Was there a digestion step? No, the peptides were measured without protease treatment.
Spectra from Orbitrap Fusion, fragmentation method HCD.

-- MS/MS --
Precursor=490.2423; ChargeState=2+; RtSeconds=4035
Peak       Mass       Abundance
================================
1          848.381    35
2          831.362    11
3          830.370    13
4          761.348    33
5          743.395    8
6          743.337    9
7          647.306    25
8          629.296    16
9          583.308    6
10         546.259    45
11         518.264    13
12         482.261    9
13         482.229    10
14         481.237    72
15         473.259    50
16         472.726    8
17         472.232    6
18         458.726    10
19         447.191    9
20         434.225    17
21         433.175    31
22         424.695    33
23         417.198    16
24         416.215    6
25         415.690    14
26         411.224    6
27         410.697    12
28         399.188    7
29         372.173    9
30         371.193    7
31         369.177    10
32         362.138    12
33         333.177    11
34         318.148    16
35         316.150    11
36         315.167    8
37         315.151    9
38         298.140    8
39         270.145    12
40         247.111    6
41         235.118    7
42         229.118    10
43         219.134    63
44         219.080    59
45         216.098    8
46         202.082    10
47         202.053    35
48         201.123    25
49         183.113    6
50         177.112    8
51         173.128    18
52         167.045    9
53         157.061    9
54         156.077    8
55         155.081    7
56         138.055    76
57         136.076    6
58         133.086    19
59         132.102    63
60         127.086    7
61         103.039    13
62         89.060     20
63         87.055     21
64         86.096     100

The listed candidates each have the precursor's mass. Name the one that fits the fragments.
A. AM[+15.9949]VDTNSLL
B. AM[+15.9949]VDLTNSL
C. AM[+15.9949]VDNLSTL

Candidate B, AM[+15.9949]VDLTNSL. Ion matches (b and y): 5 for A, 11 for B and 5 for C.

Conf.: high
Peak identities: 86.096 -> imm. L/I; 87.055 -> imm. N; 132.102 -> y1; 155.081 -> b2-CH4SO; 201.123 -> y2-H2O; 202.082 -> internal NS; 216.098 -> internal TN; 219.080 -> b2; 219.134 -> y2; 229.118 -> internal DL; 247.111 -> internal M[+15.9949]V; 315.167 -> y3-H2O; 316.150 -> y3-NH3; 318.148 -> b3; 333.177 -> y3; 362.138 -> internal M[+15.9949]VD; 369.177 -> b4-CH4SO; 416.215 -> y4-H2O; 417.198 -> y4-NH3; 433.175 -> b4; 434.225 -> y4; 481.237 -> parent-H2O++; 482.261 -> b5-CH4SO; 518.264 -> a5; 546.259 -> b5; 583.308 -> b6-CH4SO; 629.296 -> b6-H2O; 647.306 -> b6; 743.337 -> b7-H2O; 743.395 -> y7-H2O; 761.348 -> b7; 830.370 -> b8-H2O; 831.362 -> b8-NH3; 848.381 -> b8